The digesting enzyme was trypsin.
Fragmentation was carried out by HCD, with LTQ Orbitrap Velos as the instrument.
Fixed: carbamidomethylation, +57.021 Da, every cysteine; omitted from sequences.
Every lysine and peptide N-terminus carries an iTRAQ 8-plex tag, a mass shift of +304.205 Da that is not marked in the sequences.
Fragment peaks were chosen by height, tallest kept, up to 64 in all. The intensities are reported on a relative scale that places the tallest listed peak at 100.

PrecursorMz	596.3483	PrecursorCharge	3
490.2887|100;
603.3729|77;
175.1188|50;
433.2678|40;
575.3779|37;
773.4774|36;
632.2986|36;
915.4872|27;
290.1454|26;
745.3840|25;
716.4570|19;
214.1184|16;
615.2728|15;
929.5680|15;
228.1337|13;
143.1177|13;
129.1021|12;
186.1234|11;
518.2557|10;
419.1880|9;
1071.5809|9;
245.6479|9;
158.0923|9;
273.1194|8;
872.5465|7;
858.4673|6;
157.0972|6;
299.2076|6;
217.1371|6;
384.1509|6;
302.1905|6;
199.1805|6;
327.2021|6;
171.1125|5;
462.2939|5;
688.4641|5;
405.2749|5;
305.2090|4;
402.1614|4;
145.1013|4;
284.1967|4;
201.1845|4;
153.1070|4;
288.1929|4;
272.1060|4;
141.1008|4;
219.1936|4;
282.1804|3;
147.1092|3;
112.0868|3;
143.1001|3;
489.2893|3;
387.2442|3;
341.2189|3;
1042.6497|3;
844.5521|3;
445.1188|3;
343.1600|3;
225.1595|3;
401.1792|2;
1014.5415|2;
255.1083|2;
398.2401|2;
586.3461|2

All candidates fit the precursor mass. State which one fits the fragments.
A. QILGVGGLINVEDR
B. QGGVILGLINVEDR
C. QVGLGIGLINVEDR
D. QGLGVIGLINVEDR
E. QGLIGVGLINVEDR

E. The number of matched b and y ions is 14 for A, 13 for B, 12 for C, 14 for D and 18 for E.

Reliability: 99%
Assignments: 490.29 b2+, 603.37 b3+, 175.12 y1+, 433.27 b1+, 575.38 a3+, 773.48 b5+, 632.30 y5+, 915.49 y8+, 290.15 y2+, 745.38 y6+, 716.46 b4+, 214.12 int NV, 615.27 y5-NH3+, 929.57 b7+, 228.13 int IN, 143.12 int GL-CO, 129.10 int GV-CO, 186.12 int NV-CO, 518.26 y4+, 419.19 y3+, 1071.58 y10+, 158.09 y1-NH3+, 273.12 y2-NH3+, 872.55 b6+, 858.47 y7+, 157.10 int GV, 327.20 int INV, 171.11 int GL, 462.29 a2+, 688.46 a4+, 405.27 a1+, 305.21 whole tag, 402.16 y3-NH3+, 284.20 int GLI, 112.09 imm R-NH3, 341.22 int LIN, 1042.65 b8+, 844.55 a6+, 343.16 int NVE, 401.18 y3-H2O+, 1014.54 y9+, 398.24 int GLIN, 586.35 b3-NH3+